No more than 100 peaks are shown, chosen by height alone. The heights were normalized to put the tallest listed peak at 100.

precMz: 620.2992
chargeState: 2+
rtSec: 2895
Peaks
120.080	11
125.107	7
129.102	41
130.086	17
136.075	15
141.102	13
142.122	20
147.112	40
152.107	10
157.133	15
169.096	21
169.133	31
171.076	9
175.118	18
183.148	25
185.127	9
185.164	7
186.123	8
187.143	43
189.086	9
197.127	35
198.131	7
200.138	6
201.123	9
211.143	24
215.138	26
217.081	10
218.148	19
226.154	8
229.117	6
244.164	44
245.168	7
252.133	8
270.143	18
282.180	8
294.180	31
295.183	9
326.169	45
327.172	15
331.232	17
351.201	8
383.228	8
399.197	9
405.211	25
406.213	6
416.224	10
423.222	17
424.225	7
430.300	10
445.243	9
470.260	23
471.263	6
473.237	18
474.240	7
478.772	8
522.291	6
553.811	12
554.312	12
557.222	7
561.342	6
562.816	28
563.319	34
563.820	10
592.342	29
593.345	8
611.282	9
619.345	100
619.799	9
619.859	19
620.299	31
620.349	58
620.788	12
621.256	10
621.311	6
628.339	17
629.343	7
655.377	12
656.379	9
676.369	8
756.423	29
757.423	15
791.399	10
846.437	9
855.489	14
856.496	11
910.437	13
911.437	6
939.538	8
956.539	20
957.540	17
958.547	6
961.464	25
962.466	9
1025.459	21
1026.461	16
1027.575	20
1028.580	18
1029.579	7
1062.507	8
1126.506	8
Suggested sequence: LTDSM(ox)DMVLAK
Confidence in the match: very high, 99%
Theoretical neutral mass: 1238.5887 Da | Share of listed intensity explained: 26% | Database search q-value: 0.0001 | Protein match: Nebulin (Neb, A0A571BF58) | Residues: 2211-2221 | Neutral mass: 1238.584 Da | Order taken from the database: S4-M5
Peak assignments: 187.143 a2+, 129.102 y1-H2O+, 147.112 y1+, 197.127 b2-H2O+, 620.299 parent++, 215.138 b2+, 961.464 y9-CH4SO+, 1025.459 y9+, 218.148 y2+, 331.232 y3+, 130.086 y1-NH3+, 1026.461 y9+ isotope, 910.437 y8+, 430.300 y4+, 846.437 y8-CH4SO+, 962.466 y9-CH4SO+ isotope, 201.123 y2-NH3+, 676.369 y6+, 1126.506 y10+, 1062.507 y10-CH4SO+, 198.131 b2-H2O+ isotope, 911.437 y8+ isotope, 200.138 y2-H2O+, 561.342 y5+

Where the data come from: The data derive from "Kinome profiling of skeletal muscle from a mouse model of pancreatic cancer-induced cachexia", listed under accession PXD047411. Taxon: Mus musculus. Conditions of this sample: strain: C57BL/6J; material: quadriceps muscle; extract: multiplexed kinase inhibitor bead enrichment. Proteins were proteolysed with trypsin. Recorded with HCD fragmentation (instrument: Q Exactive HF).